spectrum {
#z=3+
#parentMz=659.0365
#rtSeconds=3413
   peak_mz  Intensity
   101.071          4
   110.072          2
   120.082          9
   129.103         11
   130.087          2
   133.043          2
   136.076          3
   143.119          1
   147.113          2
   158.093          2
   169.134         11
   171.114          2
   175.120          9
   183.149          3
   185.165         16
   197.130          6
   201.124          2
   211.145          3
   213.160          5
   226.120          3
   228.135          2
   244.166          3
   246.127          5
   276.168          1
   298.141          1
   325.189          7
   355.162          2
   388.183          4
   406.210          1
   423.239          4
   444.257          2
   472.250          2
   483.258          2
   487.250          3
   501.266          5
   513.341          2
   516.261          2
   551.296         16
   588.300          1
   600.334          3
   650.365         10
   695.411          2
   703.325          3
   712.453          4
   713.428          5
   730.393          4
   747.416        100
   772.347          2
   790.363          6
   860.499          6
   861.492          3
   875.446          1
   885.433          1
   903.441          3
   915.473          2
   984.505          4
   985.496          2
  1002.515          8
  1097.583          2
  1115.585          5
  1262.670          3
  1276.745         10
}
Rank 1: IVSGDKISDSIIPVQFTR
How sure: confident
Competing matches: nothing close
Modified residues: none; Monoisotopic mass: 1974.0786 Da; Precursor error: +4.6 ppm; Explained intensity: 74%; Precursor neutral mass: 1974.088 Da; Order not fixed by the main ion series: I1-V2, S3-K6, S8-D9
Ions assigned:
| m/z | ion |
|---|---|
| 101.071 | imm Q |
| 120.082 | imm F |
| 158.093 | y1-17 |
| 169.134 | PV-28 internal |
| 175.120 | y1 |
| 183.149 | IP-28 internal |
| 185.165 | a2 |
| 197.130 | PV internal |
| 201.124 | IS internal |
| 211.145 | IP internal |
| 213.160 | b2 |
| 228.135 | VQ internal |
| 276.168 | y2 |
| 325.189 | PVQ internal |
| 388.183 | SGDK internal |
| 406.210 | y3-17 |
| 423.239 | y3 |
| 551.296 | y4 |
| 600.334 | b6 |
| 650.365 | y5 |
| 695.411 | b7-18 |
| 713.428 | b7 |
| 730.393 | y6-17 |
| 747.416 | y6 |
| 860.499 | y7 |
| 915.473 | b9 |
| 984.505 | b10-18 |
| 985.496 | b10-17 |
| 1002.515 | b10 |
| 1097.583 | b11-18 |
| 1115.585 | b11 |
| 1262.670 | y11 |

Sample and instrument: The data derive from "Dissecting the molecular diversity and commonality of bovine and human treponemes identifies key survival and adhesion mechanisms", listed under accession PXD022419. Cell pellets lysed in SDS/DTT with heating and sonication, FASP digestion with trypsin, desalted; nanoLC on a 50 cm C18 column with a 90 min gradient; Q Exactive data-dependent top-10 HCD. Conditions of this sample: material: cell pellet. Peptides were produced with trypsin as the protease. Tandem mass spectra were obtained on Q Exactive.